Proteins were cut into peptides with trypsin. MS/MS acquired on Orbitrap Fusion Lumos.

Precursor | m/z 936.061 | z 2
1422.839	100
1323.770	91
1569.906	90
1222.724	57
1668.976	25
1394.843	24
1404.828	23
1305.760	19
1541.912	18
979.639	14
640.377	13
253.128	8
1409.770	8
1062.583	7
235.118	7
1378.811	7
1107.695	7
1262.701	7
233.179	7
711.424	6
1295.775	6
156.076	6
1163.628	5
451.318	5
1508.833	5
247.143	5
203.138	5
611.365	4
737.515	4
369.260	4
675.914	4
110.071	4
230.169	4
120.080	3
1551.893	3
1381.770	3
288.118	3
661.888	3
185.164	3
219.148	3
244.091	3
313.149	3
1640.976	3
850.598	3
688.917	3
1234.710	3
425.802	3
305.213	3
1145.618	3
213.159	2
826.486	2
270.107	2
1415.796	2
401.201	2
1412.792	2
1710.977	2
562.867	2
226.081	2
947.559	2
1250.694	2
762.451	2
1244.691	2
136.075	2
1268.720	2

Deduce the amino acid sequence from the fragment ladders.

The precursor, m/z 936.061 with charge state 2+, has neutral mass 1870.107 Da.

With a proton (1.007) as the starting point, the b ladder from the N-terminus reads:
b1 737.515: +736.508 = K(+304.21) with the terminal +304.21
b2 850.598: +113.083 = L/I
b3 979.639: +129.041 = E
b4 1107.695: +128.056 = Q
b5 1222.724: +115.029 = D
b6 1323.770: +101.046 = T
b7 1422.839: +99.069 = V
b8 1569.906: +147.067 = F
b9 1668.976: +99.070 = V
(MH+ - H2O) less the final b ion: 184.13 = a gap that may be A + L/I (this step gives no order)

Result: [TMTpro]-K[TMTpro]LEQDTVFV[184.13], incomplete where a mass is shown. L is written for L/I.

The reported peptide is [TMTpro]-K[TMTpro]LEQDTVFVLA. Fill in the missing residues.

LA weighs 184.121, for the gap of 184.13.
The whole peptide comes to 1870.106 Da, against 1870.107 measured.

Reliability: 99%
Fragment assignments:
- 1422.839: b7
- 1323.770: b6
- 1569.906: b8
- 1222.724: b5
- 1668.976: b9
- 1394.843: a7
- 1404.828: b7-18
- 1305.760: b6-18
- 1541.912: a8
- 979.639: b3
- 1107.695: b4
- 1295.775: a6
- 247.143: int(VF)
- 203.138: y2
- 737.515: b1
- 120.080: Imm-F
- 1551.893: b8-18
- 185.164: int(VL-28)
- 219.148: int(VF-28)
- 244.091: int(QD)
- 1640.976: a9
- 850.598: b2
- 305.213: tag ion
- 213.159: int(VL)
- 826.486: b9-17(2+)